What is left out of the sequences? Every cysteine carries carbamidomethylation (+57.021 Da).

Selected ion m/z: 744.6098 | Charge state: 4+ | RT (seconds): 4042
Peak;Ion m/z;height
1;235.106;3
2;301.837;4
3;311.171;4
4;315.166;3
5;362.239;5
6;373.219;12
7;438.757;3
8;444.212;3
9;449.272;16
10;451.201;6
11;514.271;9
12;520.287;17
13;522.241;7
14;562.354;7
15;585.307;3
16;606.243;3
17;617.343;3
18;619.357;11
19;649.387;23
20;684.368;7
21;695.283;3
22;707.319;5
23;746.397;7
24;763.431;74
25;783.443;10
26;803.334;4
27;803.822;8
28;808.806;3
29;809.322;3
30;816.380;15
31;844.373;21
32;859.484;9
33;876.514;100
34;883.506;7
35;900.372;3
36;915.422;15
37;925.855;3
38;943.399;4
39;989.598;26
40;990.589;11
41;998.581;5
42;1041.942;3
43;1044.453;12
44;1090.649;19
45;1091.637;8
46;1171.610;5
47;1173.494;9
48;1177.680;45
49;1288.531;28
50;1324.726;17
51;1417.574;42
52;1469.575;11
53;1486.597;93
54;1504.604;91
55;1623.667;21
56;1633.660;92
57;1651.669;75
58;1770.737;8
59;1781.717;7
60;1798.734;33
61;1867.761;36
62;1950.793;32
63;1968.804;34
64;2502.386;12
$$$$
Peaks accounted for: {"y8": 876.514, "b15-H2O": 1486.597, "b16-H2O": 1633.660, "b15": 1504.604, "b16": 1651.669, "y7": 763.431, "y11": 1177.680, "b14": 1417.574, "b18-H2O": 1867.761, "b19-H2O": 1968.804, "b17": 1798.734, "b13": 1288.531, "y9": 989.598, "y6": 649.387, "b9": 844.373, "a16": 1623.667, "y10": 1090.649, "y14+++": 520.287, "y12": 1324.726, "y4": 449.272, "b10": 915.422, "a9": 816.380, "b11": 1044.453, "y7-H2O++": 373.219, "y8-NH3": 859.484, "b12": 1173.494, "a17": 1770.737, "y7-NH3": 746.397, "y5": 562.354, "b17-NH3": 1781.717, "b6": 522.241, "b5": 451.201, "b8": 707.319, "y3": 362.239, "b18++": 943.399, "b20-NH3++": 1041.942, "internal-LNS": 315.166, "internal-SF": 235.106, "y8++": 438.757}
Peptide matches:
* GAANHAANHAEEDESFFSTILNSLSSKK (prob. 99%)
PTMs: none; Explained intensity: 85%; Backbone bonds with an ion: 20 of 27; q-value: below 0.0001; Protein: DUF7721 domain-containing protein (SMACR_00186, A0A8S9A4J2); Protein positions: 77-104; Measured neutral mass: 2974.410 Da

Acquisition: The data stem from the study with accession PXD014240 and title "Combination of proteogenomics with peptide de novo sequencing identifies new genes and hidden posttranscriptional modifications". The sample was taken from Sordaria macrospora. Experimental condition: strain: R19027 (wild type); genotype: wild type; genome: PRJNA391581; material: mycelium; time: 7 days; medium: BMM liquid medium; method: trypsin digestion, pH 8. The proteins were cleaved with trypsin.